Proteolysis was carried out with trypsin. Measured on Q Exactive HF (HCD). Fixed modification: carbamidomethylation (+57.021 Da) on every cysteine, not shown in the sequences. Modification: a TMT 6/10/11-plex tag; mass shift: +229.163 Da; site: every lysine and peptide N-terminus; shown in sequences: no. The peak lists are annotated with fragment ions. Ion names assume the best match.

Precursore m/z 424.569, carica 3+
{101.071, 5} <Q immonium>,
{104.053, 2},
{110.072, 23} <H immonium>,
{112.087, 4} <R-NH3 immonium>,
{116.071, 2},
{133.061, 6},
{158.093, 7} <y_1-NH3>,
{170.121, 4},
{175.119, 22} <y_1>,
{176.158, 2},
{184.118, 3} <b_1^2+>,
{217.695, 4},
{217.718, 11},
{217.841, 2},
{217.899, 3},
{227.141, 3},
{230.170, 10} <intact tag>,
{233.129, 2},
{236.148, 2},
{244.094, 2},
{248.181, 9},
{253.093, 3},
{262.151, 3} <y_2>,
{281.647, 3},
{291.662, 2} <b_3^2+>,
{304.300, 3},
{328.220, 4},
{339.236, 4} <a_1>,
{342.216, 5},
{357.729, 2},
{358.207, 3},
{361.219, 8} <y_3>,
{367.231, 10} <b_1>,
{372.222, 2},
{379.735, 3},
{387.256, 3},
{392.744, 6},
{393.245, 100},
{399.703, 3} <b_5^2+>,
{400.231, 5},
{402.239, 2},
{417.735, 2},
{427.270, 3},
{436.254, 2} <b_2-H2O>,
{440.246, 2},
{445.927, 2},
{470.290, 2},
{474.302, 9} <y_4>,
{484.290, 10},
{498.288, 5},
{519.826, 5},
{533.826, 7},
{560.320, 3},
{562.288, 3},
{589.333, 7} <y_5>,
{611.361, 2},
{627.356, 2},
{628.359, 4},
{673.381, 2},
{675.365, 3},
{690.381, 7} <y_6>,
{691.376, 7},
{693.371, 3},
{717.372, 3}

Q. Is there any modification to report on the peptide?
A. No modifications to list.

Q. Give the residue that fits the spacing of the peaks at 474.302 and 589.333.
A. Spacing 115.031 -> aspartate (D), residue mass 115.027.

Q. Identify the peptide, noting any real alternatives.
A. HSQTDLVSR - 99%

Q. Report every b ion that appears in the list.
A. b1, b3 and b5.